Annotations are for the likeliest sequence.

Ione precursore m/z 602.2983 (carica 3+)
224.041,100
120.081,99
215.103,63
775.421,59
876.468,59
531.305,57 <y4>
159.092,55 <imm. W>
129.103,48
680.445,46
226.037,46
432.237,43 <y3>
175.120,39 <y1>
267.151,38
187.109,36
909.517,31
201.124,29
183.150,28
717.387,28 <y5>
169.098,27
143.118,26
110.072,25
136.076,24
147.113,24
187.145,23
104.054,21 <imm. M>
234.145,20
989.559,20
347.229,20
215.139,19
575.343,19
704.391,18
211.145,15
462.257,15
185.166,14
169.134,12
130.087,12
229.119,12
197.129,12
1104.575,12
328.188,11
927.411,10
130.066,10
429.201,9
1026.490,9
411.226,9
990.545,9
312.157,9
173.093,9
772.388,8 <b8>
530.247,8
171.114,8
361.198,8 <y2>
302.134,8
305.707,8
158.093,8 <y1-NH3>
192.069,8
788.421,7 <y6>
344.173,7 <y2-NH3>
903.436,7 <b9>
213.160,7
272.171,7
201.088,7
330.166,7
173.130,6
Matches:
#1 KIVSDGN[Deamidated]GMNAWVAWR | fairly confident
PTMs: deamidation on N7
Chemical formula: C80H121N23O23S
Calculated monoisotopic mass: 1803.8726 Da
Precursor error: +0.2 ppm
Matched intensity: 19%
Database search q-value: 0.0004
Precursor neutral mass: 1803.873 Da
Order not shown by the fragments: K1-G8

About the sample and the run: Origin (species): Bacillus subtilis subsp. subtilis str. 168. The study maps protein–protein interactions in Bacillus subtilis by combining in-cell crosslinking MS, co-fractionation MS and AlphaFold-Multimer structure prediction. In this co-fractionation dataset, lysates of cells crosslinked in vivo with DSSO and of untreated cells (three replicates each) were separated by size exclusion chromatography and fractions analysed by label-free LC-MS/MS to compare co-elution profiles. Sample conditions: strain: 168. The proteins underwent trypsin digestion. The spectra were recorded on Q Exactive.